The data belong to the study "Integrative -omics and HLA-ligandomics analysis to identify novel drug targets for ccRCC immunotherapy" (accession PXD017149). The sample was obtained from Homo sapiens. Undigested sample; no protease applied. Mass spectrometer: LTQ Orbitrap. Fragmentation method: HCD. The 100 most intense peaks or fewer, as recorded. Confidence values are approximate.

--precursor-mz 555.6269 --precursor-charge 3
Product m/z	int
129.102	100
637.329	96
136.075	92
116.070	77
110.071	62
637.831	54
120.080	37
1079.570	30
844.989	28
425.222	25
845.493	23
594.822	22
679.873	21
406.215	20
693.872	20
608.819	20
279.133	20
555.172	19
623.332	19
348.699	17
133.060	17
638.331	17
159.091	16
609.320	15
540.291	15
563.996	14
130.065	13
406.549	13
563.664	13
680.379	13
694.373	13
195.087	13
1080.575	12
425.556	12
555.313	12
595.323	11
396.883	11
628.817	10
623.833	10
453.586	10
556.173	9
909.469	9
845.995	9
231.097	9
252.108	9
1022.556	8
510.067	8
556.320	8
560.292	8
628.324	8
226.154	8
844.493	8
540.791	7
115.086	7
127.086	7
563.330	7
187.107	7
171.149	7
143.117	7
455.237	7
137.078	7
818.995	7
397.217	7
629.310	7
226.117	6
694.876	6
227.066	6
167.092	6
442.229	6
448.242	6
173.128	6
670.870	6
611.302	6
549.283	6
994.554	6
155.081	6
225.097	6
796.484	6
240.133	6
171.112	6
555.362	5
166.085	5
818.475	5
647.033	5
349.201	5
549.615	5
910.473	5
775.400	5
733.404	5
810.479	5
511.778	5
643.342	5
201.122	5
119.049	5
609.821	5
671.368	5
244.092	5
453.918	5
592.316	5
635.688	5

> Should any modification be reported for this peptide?
No, there is none to report.

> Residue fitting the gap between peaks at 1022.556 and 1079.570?
The difference is 57.014, which corresponds to glycine (G), residue mass 57.021.

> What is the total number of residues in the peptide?
It has 15 residues.

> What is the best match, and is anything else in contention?
GPHRYIANLGHGLYP [near certain]

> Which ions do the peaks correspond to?
ion	m/z
b12^2	637.329
immonium Y	136.075
y1	116.070
immonium H	110.071
b12^2 13C	637.831
b10	1079.570
b13^2	693.872
b11^2	608.819
y2	279.133
b12^2 13C2	638.331
b11^2 13C	609.320
b10^2	540.291
b13^2 13C	694.373
internal GH	195.087
b10 13C	1080.575
b12-17^2	628.817
b8	909.469
internal GHG	252.108
b9	1022.556
b12-18^2	628.324
b10^2 13C	540.791
a2	127.086
internal LG-28	143.117
b8^2	455.237
immonium Y 13C	137.078
b13^2 13C2	694.876
internal GH-28	167.092
b4	448.242
b5	611.302
a9	994.554
b2	155.081
internal LG	171.112
b8 13C	910.473
b14^2	775.400
b9^2	511.778
b11^2 13C2	609.821

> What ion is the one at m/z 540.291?
For m/z 540.291, the assignment is b10^2: the first 10 residues (GPHRYIANLG), charge 2+.

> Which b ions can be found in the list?
b2, b4, b5, b8, b9, b10, b11, b12, b13 and b14.

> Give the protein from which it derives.
Uroporphyrinogen decarboxylase (UROD, P06132), residues 329 to 343.

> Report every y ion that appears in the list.
y1 and y2.